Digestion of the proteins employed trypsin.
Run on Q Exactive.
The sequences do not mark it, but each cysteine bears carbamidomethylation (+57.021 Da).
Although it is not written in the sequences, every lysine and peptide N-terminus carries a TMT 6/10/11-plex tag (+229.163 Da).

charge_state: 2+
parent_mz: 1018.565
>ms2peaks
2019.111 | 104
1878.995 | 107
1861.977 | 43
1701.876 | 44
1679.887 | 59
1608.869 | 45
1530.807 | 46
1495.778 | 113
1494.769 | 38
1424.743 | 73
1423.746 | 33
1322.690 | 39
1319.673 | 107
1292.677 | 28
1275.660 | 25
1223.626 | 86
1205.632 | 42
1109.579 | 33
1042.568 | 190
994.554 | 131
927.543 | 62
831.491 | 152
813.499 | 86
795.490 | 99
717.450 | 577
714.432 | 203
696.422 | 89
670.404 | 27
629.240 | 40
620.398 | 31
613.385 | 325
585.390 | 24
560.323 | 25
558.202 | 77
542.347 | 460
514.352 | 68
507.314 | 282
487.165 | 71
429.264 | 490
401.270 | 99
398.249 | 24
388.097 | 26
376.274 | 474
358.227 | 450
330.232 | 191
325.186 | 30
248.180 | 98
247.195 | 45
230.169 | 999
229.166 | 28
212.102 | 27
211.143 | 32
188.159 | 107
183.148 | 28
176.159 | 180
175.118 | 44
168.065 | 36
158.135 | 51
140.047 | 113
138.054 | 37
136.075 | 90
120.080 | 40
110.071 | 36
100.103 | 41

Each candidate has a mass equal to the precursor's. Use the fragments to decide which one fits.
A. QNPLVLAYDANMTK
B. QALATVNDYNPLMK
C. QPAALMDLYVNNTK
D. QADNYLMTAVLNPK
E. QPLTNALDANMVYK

QALATVNDYNPLMK (B).

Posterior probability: 99%
Annotation: imm Y = 136.075; internal-PL-CO = 183.148; internal-PL = 211.143; internal-NP = 212.102; cleaved tag = 230.169; internal-NPL = 325.186; a1 = 330.232; b1 = 358.227; y1 = 376.274; a2 = 401.270; b2 = 429.264; y2 = 507.314; a3 = 514.352; b3 = 542.347; a4 = 585.390; b4 = 613.385; y3 = 620.398; b5-H2O = 696.422; b5 = 714.432; y4 = 717.450; b6-H2O = 795.490; b6 = 813.499; y5 = 831.491; b7 = 927.543; y6 = 994.554; b8 = 1042.568; y7 = 1109.579; b9 = 1205.632; y8 = 1223.626; b10 = 1319.673; y9 = 1322.690; y10 = 1423.746; y11 = 1494.769